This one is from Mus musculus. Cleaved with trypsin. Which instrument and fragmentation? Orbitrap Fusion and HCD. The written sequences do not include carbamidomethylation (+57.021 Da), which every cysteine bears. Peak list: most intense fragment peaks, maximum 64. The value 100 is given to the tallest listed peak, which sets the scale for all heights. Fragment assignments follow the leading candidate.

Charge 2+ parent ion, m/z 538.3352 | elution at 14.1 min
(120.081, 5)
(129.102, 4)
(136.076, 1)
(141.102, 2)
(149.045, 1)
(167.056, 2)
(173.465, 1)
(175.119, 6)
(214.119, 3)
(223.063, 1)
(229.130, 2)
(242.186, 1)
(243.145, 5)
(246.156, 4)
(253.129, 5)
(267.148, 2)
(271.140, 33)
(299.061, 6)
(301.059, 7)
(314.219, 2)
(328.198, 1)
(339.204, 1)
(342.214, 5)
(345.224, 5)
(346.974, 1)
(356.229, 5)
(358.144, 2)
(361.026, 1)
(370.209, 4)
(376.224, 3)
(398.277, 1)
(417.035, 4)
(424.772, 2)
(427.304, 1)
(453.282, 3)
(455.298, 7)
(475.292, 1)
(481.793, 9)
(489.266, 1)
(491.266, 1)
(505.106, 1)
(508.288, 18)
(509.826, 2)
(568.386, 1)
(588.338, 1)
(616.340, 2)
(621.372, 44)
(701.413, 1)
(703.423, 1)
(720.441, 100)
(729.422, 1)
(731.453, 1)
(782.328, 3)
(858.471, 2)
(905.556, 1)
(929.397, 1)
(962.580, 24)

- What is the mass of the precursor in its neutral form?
  Taking the proton mass 1.00728 off the m/z and then multiplying by 2 gives 1074.656 Da.

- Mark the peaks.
  175.12: y1 +R, 246.16: y2 +A, 345.22: y3 +V, 508.29: y4 +Y, 621.37: y5 +I, 720.44: y6 +V, 962.58: y7 +K[+114.0429], 481.79: y7 2+, 356.23: b2 +IK[+114.0429], 455.30: b3 +V, 568.39: b4 +I, 229.13: y2-NH3, 328.20: y3-NH3, 491.27: y4-NH3, 339.20: b2-NH3, 427.30: a3, 314.22: internal K[+114.0429]V-CO, 342.21: internal K[+114.0429]V, 376.22: internal VIY, 475.29: internal VIYV, 136.08: immonium Y

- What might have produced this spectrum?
  IK[+114.0429]VIYVAR
How sure: 99%

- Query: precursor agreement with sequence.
  Theoretical m/z = 538.3348, thus error = +0.8 ppm.

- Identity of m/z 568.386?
  At m/z 568.386: b4, corresponding to the first 4 residues (IKVI), charge 1+.

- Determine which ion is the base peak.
  Ion y6 is the peak at m/z 720.441: the last 6 residues (VIYVAR), charge 1+.

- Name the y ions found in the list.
  y1, y2, y3, y4, y5, y6 and y7.